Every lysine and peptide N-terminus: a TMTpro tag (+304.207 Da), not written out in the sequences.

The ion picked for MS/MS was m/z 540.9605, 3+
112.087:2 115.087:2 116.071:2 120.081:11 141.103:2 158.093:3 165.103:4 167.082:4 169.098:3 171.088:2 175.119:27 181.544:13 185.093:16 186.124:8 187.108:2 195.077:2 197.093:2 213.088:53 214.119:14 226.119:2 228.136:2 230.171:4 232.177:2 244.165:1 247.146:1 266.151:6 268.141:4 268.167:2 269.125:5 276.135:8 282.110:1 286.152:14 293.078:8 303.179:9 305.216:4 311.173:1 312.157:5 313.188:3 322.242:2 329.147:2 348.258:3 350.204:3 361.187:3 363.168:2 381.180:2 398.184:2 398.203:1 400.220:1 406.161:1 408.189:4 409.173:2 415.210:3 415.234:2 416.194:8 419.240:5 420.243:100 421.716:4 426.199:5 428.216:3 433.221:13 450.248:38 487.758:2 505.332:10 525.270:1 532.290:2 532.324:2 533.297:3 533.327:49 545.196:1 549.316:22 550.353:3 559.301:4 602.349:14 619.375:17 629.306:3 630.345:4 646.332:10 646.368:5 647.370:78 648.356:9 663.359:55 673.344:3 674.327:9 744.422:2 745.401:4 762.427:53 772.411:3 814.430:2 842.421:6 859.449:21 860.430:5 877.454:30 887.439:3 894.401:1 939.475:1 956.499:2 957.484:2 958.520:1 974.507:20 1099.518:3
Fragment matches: 112.09 imm. R-NH3, 120.08 imm. F, 158.09 y1-NH3, 175.12 y1, 185.09 internal-PD-CO, 186.12 internal-VN-CO, 213.09 internal-PD, 214.12 internal-VN, 228.14 internal-LN, 247.15 internal-VF, 276.14 internal-FQ, 286.15 y2-NH3, 303.18 y2, 305.22 whole tag, 312.16 internal-PDV, 313.19 internal-VNV, 329.15 internal-DVN, 361.19 internal-NVF, 420.24 b1, 426.20 internal-NPDV, 428.22 internal-DVNV, 433.22 y3-NH3, 450.25 y3, 487.76 y8^2, 505.33 a2, 525.27 internal-PDVNV, 532.29 y4-NH3, 533.33 b2, 549.32 y4, 619.38 a3, 630.35 b3-NH3, 646.33 y5-NH3, 647.37 b3, 663.36 y5, 744.42 b4, 745.40 y6-NH3, 762.43 y6, 842.42 b5-NH3, 859.45 b5, 860.43 y7-NH3, 877.45 y7, 956.50 y8-H2O, 957.48 y8-NH3, 958.52 b6, 974.51 y8
Ranked matches:
1. DLNPDVNVFQR (99%)
Mods: only the fixed ones
Molecular formula: C65[13C]7H114N18[15N]2O22
Theoretical neutral mass: 1619.8592 Da
Precursor error: +0.3 ppm
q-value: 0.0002
Measured neutral mass: 1619.860 Da
Stretches of unproven order: none

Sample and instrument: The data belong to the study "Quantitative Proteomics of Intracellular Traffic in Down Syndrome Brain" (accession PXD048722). The analysed material came from Mus musculus. Experimental condition: strain: Ts65Dn x B6C3F1 offspring; material: cerebral cortex synaptic fraction; extract: Triton-insoluble synaptic fraction. Enzymatic digestion was performed using trypsin. MS instrument: Orbitrap Fusion.